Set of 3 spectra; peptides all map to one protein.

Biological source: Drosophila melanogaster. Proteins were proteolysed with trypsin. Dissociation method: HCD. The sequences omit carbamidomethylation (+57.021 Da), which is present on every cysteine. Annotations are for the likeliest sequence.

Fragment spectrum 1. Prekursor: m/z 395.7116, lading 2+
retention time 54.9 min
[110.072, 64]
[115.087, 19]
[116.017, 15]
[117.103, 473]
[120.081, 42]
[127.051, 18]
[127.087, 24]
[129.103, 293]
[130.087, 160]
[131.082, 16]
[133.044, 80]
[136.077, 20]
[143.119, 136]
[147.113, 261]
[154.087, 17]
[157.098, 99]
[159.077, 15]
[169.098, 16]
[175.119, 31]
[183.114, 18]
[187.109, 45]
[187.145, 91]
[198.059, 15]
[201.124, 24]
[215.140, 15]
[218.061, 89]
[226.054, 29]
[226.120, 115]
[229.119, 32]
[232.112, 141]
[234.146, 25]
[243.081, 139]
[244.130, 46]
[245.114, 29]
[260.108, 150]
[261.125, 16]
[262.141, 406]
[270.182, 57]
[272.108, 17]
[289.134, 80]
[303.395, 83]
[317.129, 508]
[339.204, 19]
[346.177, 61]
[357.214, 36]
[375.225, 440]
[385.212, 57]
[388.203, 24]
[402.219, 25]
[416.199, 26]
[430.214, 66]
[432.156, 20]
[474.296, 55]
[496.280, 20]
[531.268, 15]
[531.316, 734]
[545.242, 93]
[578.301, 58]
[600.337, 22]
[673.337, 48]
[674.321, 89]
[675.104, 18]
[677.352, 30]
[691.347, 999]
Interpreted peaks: y6 (691.347) | y5 (531.316) | b3 (317.129) | y3 (375.225) | y2 (262.141) | y1-H2O (129.103) | y1 (147.113) | y1-NH3 (130.087) | b2 (260.108) | a2 (232.112) | int GV (157.098) | y6-NH3 (674.321) | int CG (218.061) | a3 (289.134) | imm C(cam) (133.044) | int CGVL (430.214) | y6^2 (346.177) | int GVLD (385.212) | int GVL (270.182) | y4 (474.296) | y6-H2O (673.337) | y2-H2O (244.130) | y3-H2O (357.214) | int LD (229.119) | y2-NH3 (245.114) | b4 (416.199) | int LD-CO (201.124) | a4 (388.203)
Candidate sequences: {"VCGVLDK": 0.99}

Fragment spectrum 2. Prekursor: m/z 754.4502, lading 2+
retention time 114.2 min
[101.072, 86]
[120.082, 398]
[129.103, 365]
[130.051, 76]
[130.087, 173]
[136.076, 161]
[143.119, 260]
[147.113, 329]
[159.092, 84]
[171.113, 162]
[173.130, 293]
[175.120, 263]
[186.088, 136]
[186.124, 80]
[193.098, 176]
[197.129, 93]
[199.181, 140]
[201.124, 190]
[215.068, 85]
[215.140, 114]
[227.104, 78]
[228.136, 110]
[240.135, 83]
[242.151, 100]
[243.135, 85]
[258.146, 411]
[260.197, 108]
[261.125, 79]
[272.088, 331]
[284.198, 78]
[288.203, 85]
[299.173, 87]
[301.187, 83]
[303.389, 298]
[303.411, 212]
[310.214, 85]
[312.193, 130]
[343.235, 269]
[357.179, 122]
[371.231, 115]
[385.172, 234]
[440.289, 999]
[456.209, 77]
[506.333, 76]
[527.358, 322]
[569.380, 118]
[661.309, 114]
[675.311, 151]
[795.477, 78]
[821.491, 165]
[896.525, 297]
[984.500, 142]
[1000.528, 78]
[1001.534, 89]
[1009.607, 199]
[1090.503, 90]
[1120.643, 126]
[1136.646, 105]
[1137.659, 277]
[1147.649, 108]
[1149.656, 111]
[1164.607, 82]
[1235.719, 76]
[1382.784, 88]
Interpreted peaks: y4 (440.289) | b3 (258.146) | y1-H2O (129.103) | y1 (147.113) | y8 (896.525) | a2 (173.130) | y10 (1137.659) | y3 (343.235) | y9 (1009.607) | b2 (201.124) | y1-NH3 (130.087) | y10-NH3 (1120.643) | b4 (371.231) | b11-H2O (1147.649) | int GLQ (299.173) | imm Q (101.072) | b3-H2O (240.135) | y7 (795.477) | int LGL (284.198)
Candidate sequences: {"SLGLQLTQNLPPVK": 0.99}

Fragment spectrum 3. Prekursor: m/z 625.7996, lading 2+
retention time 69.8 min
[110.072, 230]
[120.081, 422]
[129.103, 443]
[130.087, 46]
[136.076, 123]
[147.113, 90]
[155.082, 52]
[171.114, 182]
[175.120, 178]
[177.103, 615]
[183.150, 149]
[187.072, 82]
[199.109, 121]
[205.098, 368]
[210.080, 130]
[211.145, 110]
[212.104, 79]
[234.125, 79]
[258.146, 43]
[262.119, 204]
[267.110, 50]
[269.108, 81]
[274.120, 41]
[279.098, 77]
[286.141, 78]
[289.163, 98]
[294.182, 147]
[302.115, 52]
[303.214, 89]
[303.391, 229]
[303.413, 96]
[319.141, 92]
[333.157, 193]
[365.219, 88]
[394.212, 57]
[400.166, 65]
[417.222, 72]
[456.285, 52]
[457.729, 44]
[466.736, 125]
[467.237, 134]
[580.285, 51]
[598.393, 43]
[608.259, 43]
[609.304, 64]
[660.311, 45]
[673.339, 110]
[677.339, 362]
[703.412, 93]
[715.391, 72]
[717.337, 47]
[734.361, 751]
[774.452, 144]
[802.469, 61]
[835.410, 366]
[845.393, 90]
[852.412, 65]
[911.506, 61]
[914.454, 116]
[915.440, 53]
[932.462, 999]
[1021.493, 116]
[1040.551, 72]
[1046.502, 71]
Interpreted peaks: y8 (932.462) | y6 (734.361) | a2 (177.103) | imm F (120.081) | b2 (205.098) | y7 (835.410) | y5 (677.339) | int FN (262.119) | int PT-CO (171.114) | y1 (175.120) | y8^2 iso1 (467.237) | y8^2 (466.736) | imm Y (136.076) | int PT (199.109) | y8-H2O (914.454) | y2 (289.163) | b3 (319.141) | int FN-CO (234.125) | int NP (212.104) | y3 (417.222) | y9 (1046.502) | y8-NH3 (915.440) | b3-NH3 (302.115) | int GP (155.082) | y4 (580.285) | y6-NH3 (717.337) | y5-NH3 (660.311) | y8-H2O^2 (457.729)
Candidate sequences: {"GFNPTGPYQNR": 0.99}

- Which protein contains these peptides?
  Ubiquinone biosynthesis monooxygenase COQ6, mitochondrial (Coq6, Q9VMQ5).

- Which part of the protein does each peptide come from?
  GFNPTGPYQNR (89-99), VCGVLDK (343-349), SLGLQLTQNLPPVK (454-467).

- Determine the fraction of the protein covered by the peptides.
  32 of 477 residues; coverage 7%.